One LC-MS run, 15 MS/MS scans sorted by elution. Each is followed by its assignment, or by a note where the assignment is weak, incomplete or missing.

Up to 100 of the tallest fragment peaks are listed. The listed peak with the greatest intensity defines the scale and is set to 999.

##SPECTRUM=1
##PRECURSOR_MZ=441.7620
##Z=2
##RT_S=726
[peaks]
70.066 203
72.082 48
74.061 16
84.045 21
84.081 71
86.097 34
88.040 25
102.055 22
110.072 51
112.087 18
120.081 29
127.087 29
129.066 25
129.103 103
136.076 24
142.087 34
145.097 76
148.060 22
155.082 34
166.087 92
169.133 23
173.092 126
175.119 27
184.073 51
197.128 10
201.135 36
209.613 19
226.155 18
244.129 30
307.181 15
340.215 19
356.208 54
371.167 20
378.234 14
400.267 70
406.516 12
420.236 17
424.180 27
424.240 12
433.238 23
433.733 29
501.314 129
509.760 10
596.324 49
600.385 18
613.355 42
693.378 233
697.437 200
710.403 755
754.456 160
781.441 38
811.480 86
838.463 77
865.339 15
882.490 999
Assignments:
- 70.066: imm(P)
- 697.437: y6
- 754.456: y7
- 501.314: y4
- 129.103: y1-H2O
- 811.480: y8
- 84.081: imm(K-NH3)
- 400.267: y3
- 72.082: imm(V)
- 129.066: b2
- 340.215: y6-H2O^2+
- 600.385: y5
- 112.087: imm(R-NH3)
- 74.061: imm(T)
Possible sequences:
- AGGPVTPRK, probability 0.99
Precursor mass error: +1.3 ppm | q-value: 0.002 | Taxon: Homo sapiens | Measured neutral mass: 881.509 Da

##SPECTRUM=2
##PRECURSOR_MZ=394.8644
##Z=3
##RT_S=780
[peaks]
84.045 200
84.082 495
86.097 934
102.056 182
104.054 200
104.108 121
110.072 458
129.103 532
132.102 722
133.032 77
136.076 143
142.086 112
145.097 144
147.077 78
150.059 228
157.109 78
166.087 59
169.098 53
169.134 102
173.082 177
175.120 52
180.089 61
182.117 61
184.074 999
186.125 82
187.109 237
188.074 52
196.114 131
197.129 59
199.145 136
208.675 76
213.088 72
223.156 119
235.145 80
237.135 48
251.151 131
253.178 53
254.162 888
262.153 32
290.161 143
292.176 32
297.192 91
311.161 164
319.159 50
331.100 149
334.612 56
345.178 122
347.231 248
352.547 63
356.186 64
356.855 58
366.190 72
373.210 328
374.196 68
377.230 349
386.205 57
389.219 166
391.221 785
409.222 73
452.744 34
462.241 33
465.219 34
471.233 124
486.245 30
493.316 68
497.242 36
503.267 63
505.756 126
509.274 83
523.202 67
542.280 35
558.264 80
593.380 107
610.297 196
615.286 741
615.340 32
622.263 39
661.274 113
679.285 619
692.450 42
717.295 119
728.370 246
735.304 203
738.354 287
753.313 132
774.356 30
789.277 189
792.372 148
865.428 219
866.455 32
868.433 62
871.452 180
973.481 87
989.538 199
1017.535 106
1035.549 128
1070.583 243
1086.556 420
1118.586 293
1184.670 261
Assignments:
- 86.097: imm(L/I)
- 254.162: b2
- 391.221: b3
- 615.286: y6-CH4SO
- 679.285: y6
- 110.072: imm(H)
- 373.210: b3-H2O
- 728.370: y7-CH4SO
- 187.109: b3-H2O^2+
- 865.428: y8-CH4SO
- 104.054: imm(M)
- 84.045: imm(E-H2O)
- 989.538: a9
- 102.056: imm(E)
- 792.372: y7
- 196.114: b3^2+
- 661.274: y6-H2O
- 1017.535: b9
- 509.274: b9^2+
- 558.264: y5-CH4SO
- 374.196: b3-NH3
- 237.135: b2-NH3
- 622.263: y5
- 465.219: y8^2+
- 774.356: y7-H2O
Possible sequences:
- RPHLGGRNEM[+15.9949], probability 0.99
Precursor mass error: -0.8 ppm | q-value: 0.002 | Taxon: Homo sapiens | Measured neutral mass: 1181.571 Da

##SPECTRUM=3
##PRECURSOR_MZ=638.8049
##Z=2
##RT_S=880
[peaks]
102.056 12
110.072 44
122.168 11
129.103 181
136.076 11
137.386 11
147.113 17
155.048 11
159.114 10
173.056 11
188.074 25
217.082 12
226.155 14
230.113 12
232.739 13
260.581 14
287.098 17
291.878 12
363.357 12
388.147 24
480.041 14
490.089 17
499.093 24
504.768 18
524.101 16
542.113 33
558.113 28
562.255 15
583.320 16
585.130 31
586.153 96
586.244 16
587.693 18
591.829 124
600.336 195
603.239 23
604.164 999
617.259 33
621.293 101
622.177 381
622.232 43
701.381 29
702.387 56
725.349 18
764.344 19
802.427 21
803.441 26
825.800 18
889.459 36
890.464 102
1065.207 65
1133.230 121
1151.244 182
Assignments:
- 600.336: y6
- 129.103: y1-H2O
- 889.459: y9
- 701.381: y7
- 388.147: b4
- 802.427: y8
- 287.098: b3
- 147.113: y1
- 173.056: b2
- 155.048: b2-H2O
Possible sequences:
- DGNTSTTPPTSAK, probability 0.90
Precursor mass error: +0.8 ppm | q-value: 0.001 | Taxon: Homo sapiens | Measured neutral mass: 1275.595 Da

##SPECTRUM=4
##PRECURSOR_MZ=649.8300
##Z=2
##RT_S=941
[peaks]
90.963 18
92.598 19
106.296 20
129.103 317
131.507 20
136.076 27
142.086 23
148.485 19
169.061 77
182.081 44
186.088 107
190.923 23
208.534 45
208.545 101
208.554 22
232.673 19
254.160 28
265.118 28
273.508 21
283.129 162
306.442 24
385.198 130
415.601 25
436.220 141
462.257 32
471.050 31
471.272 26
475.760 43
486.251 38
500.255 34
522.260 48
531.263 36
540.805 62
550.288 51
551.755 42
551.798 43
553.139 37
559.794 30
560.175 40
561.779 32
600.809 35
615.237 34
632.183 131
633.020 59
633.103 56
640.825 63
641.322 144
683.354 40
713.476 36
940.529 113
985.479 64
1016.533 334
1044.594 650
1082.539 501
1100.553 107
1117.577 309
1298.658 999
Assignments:
- 1298.658: prec
- 1016.533: b9
- 1117.577: b10
- 283.129: y2
- 641.322: prec-NH3^2+
- 186.088: b2
- 1100.553: b10-NH3
- 169.061: b2-NH3
- 985.479: y8
- 640.825: prec-H2O^2+
- 550.288: b10-H2O^2+
- 182.081: y1
- 500.255: b9-NH3^2+
- 265.118: y2-H2O
- 136.076: imm(Y)
Possible sequences:
- GQKKKNSNMTY, probability 0.99
Precursor mass error: +0.4 ppm | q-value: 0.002 | Taxon: Homo sapiens | Measured neutral mass: 1297.645 Da

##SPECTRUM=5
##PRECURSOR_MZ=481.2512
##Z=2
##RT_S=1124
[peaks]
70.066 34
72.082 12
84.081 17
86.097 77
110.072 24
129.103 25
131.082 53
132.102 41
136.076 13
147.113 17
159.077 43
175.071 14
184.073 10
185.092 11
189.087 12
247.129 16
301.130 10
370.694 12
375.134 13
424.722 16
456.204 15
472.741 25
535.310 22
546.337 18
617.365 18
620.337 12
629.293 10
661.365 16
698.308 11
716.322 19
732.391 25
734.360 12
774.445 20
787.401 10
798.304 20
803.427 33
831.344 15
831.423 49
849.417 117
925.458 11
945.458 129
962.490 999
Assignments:
- 131.082: a2
- 159.077: b2
- 803.427: y8
- 732.391: y7
- 472.741: prec-NH3^2+
- 129.103: y1-H2O
- 716.322: b8
- 617.365: y6
- 147.113: y1
- 84.081: imm(K-NH3)
- 72.082: imm(V)
- 698.308: b8-H2O
Possible sequences:
- SAADGTNVVK, probability 0.90
Precursor mass error: +0.2 ppm | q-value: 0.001 | Measured neutral mass: 960.488 Da

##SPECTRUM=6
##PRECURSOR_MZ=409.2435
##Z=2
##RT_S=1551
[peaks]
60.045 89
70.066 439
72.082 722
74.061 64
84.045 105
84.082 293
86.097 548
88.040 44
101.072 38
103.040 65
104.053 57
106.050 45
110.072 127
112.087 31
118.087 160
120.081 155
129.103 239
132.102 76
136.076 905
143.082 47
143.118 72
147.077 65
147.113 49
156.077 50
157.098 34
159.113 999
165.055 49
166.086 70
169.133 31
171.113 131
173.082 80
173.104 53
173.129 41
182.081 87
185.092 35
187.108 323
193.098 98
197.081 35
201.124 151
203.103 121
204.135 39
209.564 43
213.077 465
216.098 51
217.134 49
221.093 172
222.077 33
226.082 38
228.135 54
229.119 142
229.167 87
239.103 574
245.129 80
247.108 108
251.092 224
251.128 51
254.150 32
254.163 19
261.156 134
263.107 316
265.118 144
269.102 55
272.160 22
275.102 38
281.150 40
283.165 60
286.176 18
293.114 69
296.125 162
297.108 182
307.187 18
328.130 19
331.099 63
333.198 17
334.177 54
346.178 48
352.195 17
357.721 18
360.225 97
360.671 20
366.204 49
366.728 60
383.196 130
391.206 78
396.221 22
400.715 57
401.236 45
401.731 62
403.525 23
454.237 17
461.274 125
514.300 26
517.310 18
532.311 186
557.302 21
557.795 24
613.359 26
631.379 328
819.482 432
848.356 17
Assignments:
- 159.113: a2
- 72.082: imm(V)
- 631.379: y7
- 187.108: b2
- 84.082: imm(K-NH3)
- 129.103: y1-H2O
- 532.311: y6
- 261.156: y3
- 461.274: y5
- 360.225: y4
- 60.045: a1
- 74.061: imm(T)
- 147.113: y1
- 204.135: y2
- 254.150: internal VAT-H2O
- 514.300: y6-H2O
- 272.160: internal VAT
- 286.176: b3
- 307.187: y7-H2O^2+
Possible sequences:
- SVVATVGGK, probability 0.99
Precursor mass error: +2.4 ppm | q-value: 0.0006 | Taxon: Homo sapiens | Measured neutral mass: 816.472 Da

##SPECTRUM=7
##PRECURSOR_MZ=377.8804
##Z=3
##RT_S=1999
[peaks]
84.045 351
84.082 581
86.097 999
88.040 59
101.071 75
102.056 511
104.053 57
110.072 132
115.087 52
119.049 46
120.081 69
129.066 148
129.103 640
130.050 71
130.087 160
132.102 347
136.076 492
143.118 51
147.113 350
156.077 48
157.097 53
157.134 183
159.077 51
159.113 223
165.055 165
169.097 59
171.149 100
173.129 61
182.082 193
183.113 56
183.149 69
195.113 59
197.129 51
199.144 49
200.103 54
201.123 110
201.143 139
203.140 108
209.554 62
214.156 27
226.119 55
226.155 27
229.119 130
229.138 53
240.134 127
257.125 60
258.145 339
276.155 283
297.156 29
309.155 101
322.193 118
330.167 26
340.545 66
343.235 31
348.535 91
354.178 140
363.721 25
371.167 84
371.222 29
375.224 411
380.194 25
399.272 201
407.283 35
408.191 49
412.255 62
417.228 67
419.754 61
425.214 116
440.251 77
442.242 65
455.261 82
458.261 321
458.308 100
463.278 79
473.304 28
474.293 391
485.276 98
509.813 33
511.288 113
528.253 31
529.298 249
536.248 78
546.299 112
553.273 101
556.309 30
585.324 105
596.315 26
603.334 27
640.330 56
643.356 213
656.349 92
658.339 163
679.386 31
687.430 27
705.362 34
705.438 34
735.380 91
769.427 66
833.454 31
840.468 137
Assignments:
- 86.097: imm(L/I)
- 129.103: y1-H2O
- 84.082: imm(K-NH3)
- 102.056: imm(E)
- 375.224: y3
- 474.293: y4
- 84.045: imm(E-H2O)
- 147.113: y1
- 258.145: y2-H2O
- 458.261: b4
- 276.155: y2
- 529.298: b5
- 658.339: b6
- 130.087: y1-NH3
- 511.288: b5-H2O
- 585.324: y5-H2O
- 440.251: b4-H2O
- 88.040: imm(D)
- 640.330: b6-H2O
- 229.138: y4-NH3^2+
- 343.235: b3
- 603.334: y5
- 330.167: internal TLD
Possible sequences:
- KTLDAEVVEK, probability 0.99
Precursor mass error: +0.9 ppm | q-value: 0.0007 | Taxon: Homo sapiens | Measured neutral mass: 1130.619 Da

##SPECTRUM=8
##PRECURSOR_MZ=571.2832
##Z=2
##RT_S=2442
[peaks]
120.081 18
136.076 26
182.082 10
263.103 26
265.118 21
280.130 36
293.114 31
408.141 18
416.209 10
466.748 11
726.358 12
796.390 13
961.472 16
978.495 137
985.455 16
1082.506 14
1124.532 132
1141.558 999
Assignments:
- 1141.558: prec
- 136.076: imm(Y)
- 120.081: imm(F)
- 985.455: y8
- 796.390: b7-NH3
- 726.358: y6
- 416.209: b3
- 182.082: y1
Possible sequences:
- RMQPRGSFY, probability 0.90
Precursor mass error: +1.8 ppm | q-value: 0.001 | Taxon: Homo sapiens | Measured neutral mass: 1140.552 Da

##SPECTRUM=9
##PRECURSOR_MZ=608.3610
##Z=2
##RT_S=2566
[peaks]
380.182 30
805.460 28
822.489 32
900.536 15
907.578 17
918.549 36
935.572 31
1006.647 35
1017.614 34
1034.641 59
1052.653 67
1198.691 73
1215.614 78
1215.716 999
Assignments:
- 1215.716: prec
- 1034.641: b8
- 918.549: b7-NH3
- 1006.647: a8
- 1017.614: b8-NH3
- 822.489: b6
- 935.572: b7
- 805.460: b6-NH3
- 907.578: a7
Possible sequences:
- RMRHLKIVY, probability 0.90
Precursor mass error: +0.4 ppm | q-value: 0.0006 | Taxon: Homo sapiens | Measured neutral mass: 1214.707 Da

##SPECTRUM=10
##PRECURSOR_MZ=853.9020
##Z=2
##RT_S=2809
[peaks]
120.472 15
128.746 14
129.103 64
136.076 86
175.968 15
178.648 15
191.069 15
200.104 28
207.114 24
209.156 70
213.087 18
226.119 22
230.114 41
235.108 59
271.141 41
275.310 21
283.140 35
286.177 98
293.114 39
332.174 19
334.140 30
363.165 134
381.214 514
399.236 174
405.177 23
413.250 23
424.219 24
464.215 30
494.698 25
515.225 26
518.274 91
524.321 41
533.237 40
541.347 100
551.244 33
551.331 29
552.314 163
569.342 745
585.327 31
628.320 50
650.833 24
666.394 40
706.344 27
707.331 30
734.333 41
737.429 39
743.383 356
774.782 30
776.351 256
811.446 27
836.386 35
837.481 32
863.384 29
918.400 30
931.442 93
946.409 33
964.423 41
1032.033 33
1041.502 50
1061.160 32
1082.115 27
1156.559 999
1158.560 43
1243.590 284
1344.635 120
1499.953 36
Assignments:
- 1156.559: y11
- 381.214: y4
- 743.383: y7
- 1243.590: y12
- 776.351: b7
- 363.165: b3
- 1344.635: y13
- 931.442: y9
- 518.274: y5
- 136.076: imm(Y)
- 235.108: b2
- 628.320: internal PQHPPA
- 964.423: b9
- 230.114: internal QT
- 533.237: b5-H2O
- 283.140: internal PQG
- 946.409: b9-H2O
- 551.244: b5
- 464.215: b4
- 200.104: internal AQ
- 207.114: a2
- 226.119: internal PQ
- 332.174: internal HPP
Possible sequences:
- YAQTSPQGMPQHPPAP, probability 0.99
Precursor mass error: +0.7 ppm | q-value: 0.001 | Taxon: Homo sapiens | Measured neutral mass: 1705.789 Da

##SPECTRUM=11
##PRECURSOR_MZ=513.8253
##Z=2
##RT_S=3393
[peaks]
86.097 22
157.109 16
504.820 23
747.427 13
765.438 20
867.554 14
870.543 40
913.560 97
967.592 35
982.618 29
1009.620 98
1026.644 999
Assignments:
- 1026.644: prec
- 870.543: y8
- 504.820: prec-H2O^2+
- 86.097: imm(L/I)
- 765.438: b7-NH3
Possible sequences:
- RPGLRTTIL, probability 0.60
Measured neutral mass: 1025.636 Da

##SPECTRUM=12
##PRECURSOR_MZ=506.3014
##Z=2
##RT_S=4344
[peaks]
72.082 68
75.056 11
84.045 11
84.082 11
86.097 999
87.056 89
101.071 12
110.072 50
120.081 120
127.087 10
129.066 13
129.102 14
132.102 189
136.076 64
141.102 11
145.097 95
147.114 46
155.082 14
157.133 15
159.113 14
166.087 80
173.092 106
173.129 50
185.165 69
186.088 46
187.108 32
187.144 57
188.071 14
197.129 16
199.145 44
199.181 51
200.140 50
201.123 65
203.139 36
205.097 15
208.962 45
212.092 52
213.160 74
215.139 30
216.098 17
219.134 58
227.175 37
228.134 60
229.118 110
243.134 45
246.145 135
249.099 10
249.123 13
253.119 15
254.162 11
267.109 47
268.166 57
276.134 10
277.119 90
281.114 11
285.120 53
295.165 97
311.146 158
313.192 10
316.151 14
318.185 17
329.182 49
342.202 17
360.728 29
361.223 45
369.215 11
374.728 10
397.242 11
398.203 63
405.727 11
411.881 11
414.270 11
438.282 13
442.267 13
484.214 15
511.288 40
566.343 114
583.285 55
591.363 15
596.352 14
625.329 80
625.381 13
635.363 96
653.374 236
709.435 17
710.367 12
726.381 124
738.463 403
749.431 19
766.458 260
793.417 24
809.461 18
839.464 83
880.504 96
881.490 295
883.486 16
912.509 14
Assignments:
- 86.097: imm(L/I)
- 738.463: a7
- 766.458: b7
- 653.374: b6
- 132.102: y1
- 246.145: y2
- 566.343: b5
- 229.118: y2-NH3
- 880.504: b8
- 635.363: b6-H2O
- 87.056: imm(N)
- 228.134: y2-H2O
- 329.182: internal LQS
- 749.431: b7-NH3
- 342.202: y3-NH3
- 318.185: b6-H2O^2+
- 625.381: a6
- 442.267: internal LQSL
- 438.282: b4
- 101.071: imm(Q)
- 141.102: a2
- 84.045: imm(Q-NH3)
- 374.728: b7-H2O^2+
Possible sequences:
- APRLQSLNL, probability 0.98
Precursor mass error: +1.0 ppm | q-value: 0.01 | Taxon: Homo sapiens | Measured neutral mass: 1010.588 Da

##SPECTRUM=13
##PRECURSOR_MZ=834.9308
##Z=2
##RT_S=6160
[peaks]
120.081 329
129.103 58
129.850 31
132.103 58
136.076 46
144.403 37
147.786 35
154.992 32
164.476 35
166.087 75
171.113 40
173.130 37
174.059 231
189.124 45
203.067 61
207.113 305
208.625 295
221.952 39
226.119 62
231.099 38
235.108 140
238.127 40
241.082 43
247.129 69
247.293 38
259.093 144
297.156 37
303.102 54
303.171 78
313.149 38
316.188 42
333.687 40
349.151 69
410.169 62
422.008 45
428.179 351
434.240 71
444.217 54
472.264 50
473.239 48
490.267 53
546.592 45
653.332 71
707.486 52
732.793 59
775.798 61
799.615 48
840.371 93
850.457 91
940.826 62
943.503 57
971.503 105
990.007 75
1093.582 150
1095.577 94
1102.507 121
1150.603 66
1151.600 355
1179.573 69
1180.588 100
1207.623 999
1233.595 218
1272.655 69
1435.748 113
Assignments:
- 1207.623: y13
- 120.081: imm(F)
- 207.113: a2
- 1093.582: y11
- 235.108: b2
- 850.457: y8
- 166.087: y1
- 349.151: b4
- 1150.603: y12
- 490.267: y5
Possible sequences:
- SFGGLGGGSVRFGPGVAF, probability 0.90
Precursor mass error: +3.0 ppm | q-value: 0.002 | Taxon: Homo sapiens | Measured neutral mass: 1667.847 Da

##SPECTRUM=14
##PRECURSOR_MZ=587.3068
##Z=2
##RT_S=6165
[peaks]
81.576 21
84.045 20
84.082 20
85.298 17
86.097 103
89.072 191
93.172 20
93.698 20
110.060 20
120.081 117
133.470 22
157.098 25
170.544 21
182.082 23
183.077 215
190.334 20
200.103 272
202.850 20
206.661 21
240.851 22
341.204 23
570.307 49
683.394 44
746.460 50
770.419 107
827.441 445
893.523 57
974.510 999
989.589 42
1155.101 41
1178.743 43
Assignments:
- 974.510: y8
- 827.441: y7
- 200.103: b2
- 183.077: b2-NH3
- 120.081: imm(F)
- 770.419: y6
- 86.097: imm(L/I)
- 570.307: y4
- 683.394: y5
- 84.045: imm(Q-NH3)
Possible sequences:
- AQFGSIFRTF, probability 0.99
Precursor mass error: +1.0 ppm | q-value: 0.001 | Taxon: Homo sapiens | Measured neutral mass: 1172.599 Da

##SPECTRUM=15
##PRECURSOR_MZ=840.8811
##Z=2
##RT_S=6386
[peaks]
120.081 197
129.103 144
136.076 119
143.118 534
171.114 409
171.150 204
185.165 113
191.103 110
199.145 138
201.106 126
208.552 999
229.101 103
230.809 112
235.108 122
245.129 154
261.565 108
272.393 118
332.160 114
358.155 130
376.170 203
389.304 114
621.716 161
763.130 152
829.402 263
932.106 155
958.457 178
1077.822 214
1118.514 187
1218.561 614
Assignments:
- 1218.561: y10
- 829.402: y7
- 376.170: b3
- 120.081: imm(F)
- 358.155: y3
- 201.106: a2
- 136.076: imm(Y)
- 332.160: internal PFS
- 229.101: b2
Possible sequences:
- MPFSPYEPLNFHAM, probability 0.90
Precursor mass error: +0.0 ppm | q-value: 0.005 | Taxon: Homo sapiens | Measured neutral mass: 1679.748 Da

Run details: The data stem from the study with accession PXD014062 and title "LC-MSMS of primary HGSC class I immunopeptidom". Sampled organism(s): Homo sapiens. Sample conditions: material: ovarian tumor tissue; clinical group: high-grade serous ovarian carcinoma; extract: MHC class I immunoprecipitated peptides (W6/32). No protease was used to prepare these peptides. The instrument was Q Exactive HF.